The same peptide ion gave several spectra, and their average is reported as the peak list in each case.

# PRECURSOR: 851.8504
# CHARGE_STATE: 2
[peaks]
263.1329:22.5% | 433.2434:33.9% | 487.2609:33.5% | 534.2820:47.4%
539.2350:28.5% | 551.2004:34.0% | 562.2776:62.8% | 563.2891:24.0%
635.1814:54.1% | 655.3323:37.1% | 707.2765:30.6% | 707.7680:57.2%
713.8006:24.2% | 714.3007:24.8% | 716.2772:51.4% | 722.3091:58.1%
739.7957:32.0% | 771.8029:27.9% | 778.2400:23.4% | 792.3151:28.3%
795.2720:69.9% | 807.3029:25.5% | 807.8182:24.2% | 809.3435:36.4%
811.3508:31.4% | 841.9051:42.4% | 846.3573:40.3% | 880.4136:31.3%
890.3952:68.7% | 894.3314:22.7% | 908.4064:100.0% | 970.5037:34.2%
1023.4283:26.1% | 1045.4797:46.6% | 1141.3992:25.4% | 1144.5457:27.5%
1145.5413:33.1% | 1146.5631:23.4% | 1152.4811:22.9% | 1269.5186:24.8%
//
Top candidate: VYLGEC(cam)SVDEDM(ox)QAA - confident, 99%
Modified residues: carbamidomethylation on C6 and oxidation on M12 | Calculated monoisotopic mass: 1701.6862 Da | Explained intensity: 48% | Stretches of unproven order: V1-Y2, L3-G4, D11-A15
Interpreted peaks:
551.2004: y_5
795.2720: y_7
894.3314: y_8
1141.3992: y_10
263.1329: b_2
433.2434: b_4
562.2776: b_5
722.3091: b_6
809.3435: b_7
908.4064: b_8
1023.4283: b_9
1152.4811: b_10
778.2400: y_7-NH3
890.3952: b_8-H2O
534.2820: a_5
880.4136: a_8
563.2891: b_5 iso1

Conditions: Taxon: Zea mays. The data were collected using CID fragmentation.